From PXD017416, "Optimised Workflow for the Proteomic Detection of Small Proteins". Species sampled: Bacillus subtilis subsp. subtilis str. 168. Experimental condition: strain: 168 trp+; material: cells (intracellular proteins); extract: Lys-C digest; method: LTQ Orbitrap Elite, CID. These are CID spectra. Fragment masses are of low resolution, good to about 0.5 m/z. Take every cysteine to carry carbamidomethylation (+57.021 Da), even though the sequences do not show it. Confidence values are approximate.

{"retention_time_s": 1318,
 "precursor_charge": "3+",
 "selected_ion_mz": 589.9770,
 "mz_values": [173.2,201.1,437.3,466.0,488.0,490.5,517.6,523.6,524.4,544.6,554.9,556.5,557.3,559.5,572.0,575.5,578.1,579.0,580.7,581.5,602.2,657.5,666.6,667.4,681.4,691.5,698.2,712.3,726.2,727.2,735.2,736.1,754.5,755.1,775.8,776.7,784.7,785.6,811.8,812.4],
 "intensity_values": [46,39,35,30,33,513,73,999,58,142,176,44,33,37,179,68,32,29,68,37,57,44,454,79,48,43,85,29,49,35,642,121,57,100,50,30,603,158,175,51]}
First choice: TVVHEDNAAIRGMINK
Probability: 0.99
Runners-up: nothing close
PTMs: none; Theoretical neutral mass: 1766.9098 Da; Backbone bonds with an ion: 7 of 15; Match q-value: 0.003; Protein: Large ribosomal subunit protein uL30 (rpmD, P19947); Location: 34-49; Protein's organism: Bacillus subtilis; Observed mass: 1766.909 Da; Cleavage: one end was not made by the enzyme
Fragment assignments: a2 at 173.2 | b2 at 201.1 | b4 at 437.3 | y13+++ at 490.5 | y14+++ at 523.6 | y10++ at 544.6 | y12++ at 666.6 | b6 at 681.4 | b13++ at 698.2 | y13++ at 735.2 | b14++ at 754.5 | y14++ at 784.7 | b15++ at 811.8